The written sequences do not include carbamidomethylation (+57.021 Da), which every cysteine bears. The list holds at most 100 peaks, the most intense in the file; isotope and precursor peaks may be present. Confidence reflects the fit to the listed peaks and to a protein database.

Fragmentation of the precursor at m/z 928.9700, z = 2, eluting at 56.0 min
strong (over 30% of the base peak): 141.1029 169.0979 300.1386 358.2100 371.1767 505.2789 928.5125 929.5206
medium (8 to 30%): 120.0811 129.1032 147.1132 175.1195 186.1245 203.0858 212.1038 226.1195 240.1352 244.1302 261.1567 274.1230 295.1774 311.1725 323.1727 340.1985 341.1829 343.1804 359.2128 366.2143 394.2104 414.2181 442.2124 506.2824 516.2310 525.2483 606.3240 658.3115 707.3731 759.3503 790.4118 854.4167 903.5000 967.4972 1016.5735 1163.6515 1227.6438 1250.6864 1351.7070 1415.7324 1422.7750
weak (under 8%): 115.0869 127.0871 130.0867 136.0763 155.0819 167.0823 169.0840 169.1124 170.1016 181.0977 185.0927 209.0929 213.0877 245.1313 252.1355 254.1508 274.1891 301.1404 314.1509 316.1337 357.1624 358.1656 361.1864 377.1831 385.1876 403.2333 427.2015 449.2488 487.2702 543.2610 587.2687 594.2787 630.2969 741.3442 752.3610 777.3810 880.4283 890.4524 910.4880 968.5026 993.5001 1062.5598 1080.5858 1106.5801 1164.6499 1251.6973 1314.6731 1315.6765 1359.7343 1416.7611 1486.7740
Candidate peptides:
1) PAMAATSFILM[Oxidation]TTFPNK	almost certain
Mods: oxidation on M11
Elemental formula: C84H133N19O24S2
Calculated mass: 1855.9212 Da
Species: Homo sapiens
Neutral mass: 1855.925 Da
Order taken from the database: P1-A2
Fragment assignments:
169.10	b2
358.21	y3
300.14	b3
141.10	a2
371.18	b4
505.28	y4
212.10	internal-PN
903.50	y8-CH4SO
967.50	y8
442.21	b5
707.37	y6
525.25	b6-H2O
261.16	y2
129.10	y1-H2O
341.18	y3-NH3
343.18	a4
1250.69	y11-CH4SO
414.22	a5
790.41	y7-CH4SO
1415.73	y12
244.13	y2-NH3
120.08	Imm-F
1163.65	y10-CH4SO
203.09	internal-AM
854.42	y7
359.21	y3 13C
606.32	y5
759.35	b8-H2O
274.12	internal-AMA
147.11	y1
1227.64	y10
340.20	y3-H2O
506.28	y4 13C
1422.78	y13-CH4SO
1080.59	y9
1314.67	y11
245.13	internal-FP
890.45	b9
968.50	y8 13C
301.14	b3 13C
130.09	y1-NH3
1315.68	y11 13C
543.26	b6
1062.56	y9-H2O
487.27	y4-H2O
170.10	b2 13C
630.30	b7
1486.77	y13
1164.65	y10-CH4SO 13C
1251.70	y11-CH4SO 13C

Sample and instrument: Material from Homo sapiens was analysed. Enzymatic digestion was performed using trypsin. The technique used to fragment the peptides was HCD.